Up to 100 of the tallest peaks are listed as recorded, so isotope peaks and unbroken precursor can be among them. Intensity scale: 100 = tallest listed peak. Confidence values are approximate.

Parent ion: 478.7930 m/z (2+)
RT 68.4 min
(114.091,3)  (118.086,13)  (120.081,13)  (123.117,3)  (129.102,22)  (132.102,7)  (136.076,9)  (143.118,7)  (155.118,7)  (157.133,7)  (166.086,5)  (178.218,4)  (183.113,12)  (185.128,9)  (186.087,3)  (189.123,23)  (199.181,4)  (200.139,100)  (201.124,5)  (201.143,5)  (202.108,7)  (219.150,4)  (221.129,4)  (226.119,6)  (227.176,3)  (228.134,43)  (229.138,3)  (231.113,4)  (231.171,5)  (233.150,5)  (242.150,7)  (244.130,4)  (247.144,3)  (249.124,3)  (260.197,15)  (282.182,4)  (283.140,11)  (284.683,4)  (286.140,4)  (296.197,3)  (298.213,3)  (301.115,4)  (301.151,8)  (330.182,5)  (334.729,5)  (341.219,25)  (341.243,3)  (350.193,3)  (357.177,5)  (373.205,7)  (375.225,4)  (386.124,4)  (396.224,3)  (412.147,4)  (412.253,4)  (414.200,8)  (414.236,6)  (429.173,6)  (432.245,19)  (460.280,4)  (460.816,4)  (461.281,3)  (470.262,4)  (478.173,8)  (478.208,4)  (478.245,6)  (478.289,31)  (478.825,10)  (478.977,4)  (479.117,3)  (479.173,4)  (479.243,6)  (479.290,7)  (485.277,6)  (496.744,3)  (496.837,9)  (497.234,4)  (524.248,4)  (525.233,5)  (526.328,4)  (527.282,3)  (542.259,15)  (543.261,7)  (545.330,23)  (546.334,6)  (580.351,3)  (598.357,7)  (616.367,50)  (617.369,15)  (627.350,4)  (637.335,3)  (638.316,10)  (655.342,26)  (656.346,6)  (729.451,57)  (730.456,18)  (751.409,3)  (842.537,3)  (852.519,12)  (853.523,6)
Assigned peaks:
132.102  y1 +I
260.197  y2 +K
375.225  y3 +D
432.245  y4 +G
545.330  y5 +L
616.367  y6 +A
729.451  y7 +I
842.537  y8 +L
228.134  b2 +NL
341.219  b3 +I
412.253  b4 +A
114.091  y1-H2O
414.236  y4-H2O
598.357  y6-H2O
200.139  a2
157.133  int(IA-CO)
185.128  int(IA)
199.181  int(LI-CO)
227.176  int(LI)
242.150  int(ALG)
244.130  int(DK)
286.140  int(LGD)
298.213  int(LIA)
301.151  int(GDK)
357.177  int(ALGD)
201.143  a2 isotope
229.138  b2 isotope
546.334  y5 isotope
617.369  y6 isotope
730.456  y7 isotope
Assignment: NLIALGDKI [99%]
Theoretical neutral mass: 955.5702 Da
Share of listed intensity explained: 50%
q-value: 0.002
Protein: Exocyst complex component 1 (EXOC1, Q9NV70)
Protein's organism: Homo sapiens
Measured neutral mass: 955.571 Da

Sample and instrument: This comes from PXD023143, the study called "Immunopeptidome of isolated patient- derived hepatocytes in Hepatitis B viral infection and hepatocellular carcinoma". The material is from Homo sapiens. Experimental condition: extract: HLA-I bound peptides (immunoprecipitation). Sample preparation did not include digestion with a protease. MS2 spectra: HCD, acquired on Orbitrap Fusion Lumos.